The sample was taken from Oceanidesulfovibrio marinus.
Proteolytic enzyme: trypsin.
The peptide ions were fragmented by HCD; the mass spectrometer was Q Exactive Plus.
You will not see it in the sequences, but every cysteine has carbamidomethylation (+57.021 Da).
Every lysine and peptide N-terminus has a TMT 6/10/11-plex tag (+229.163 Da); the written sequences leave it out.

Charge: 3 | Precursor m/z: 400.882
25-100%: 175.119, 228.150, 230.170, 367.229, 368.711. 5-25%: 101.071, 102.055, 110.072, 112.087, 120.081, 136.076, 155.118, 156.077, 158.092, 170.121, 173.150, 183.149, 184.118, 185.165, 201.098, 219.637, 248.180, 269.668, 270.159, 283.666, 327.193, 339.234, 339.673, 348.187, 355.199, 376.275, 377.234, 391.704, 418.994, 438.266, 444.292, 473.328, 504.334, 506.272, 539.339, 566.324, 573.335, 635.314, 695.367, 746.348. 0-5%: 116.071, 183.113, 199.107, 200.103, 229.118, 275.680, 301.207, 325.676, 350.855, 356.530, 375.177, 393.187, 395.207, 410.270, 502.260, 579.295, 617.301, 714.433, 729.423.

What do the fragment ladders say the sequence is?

Precursor (3+) at m/z 400.882: neutral mass 1199.624 Da.

y series | from C-terminus | start H2O + H+ (19.018):
y1 175.119: +156.101 = R
y 393.187: +218.068 = a gap that fits A + M(+15.99), or M + S (order open)
y 506.272: +113.085 = L/I
y 635.314: +129.042 = E
Subtract the last y ion from the whole peptide (MH+): 565.32 = a gap (residues unknown)

b ladder as read from the N-terminus, with a proton (1.007) as the base:
b1 367.229: +366.222 = H with the terminal +229.16
b2 438.266: +71.037 = A
b3 566.324: +128.058 = Q
b4 695.367: +129.043 = E
Step from the last b ion to MH+ less water: 487.25 = a gap (residues unknown)

Partial sequence: HAQEL[218.068 Da]R. Leu and Ile weigh the same, so both are written L.

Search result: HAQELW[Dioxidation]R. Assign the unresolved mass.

218.068 Da is W[Dioxidation], whose residues add up to 218.069.
Whole peptide: calculated 1199.625 Da, measured 1199.624.

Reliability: fairly high, 90%
Annotated peaks: 101.071 is imm(Q) | 102.055 is imm(E) | 110.072 is imm(H) | 112.087 is imm(R-NH3) | 158.092 is y(1)-NH3 | 175.119 is y(1) | 184.118 is b(1)²⁺ | 219.637 is b(2)²⁺ | 230.170 is tag ion | 283.666 is b(3)²⁺ | 339.234 is a(1) | 339.673 is b(4)-NH3²⁺ | 348.187 is b(4)²⁺ | 367.229 is b(1) | 375.177 is y(2)-H2O | 393.187 is y(2) | 395.207 is precursor-NH3³⁺ | 410.270 is a(2) | 438.266 is b(2) | 506.272 is y(3) | 566.324 is b(3) | 617.301 is y(4)-H2O | 635.314 is y(4) | 695.367 is b(4) | 746.348 is y(5)-NH3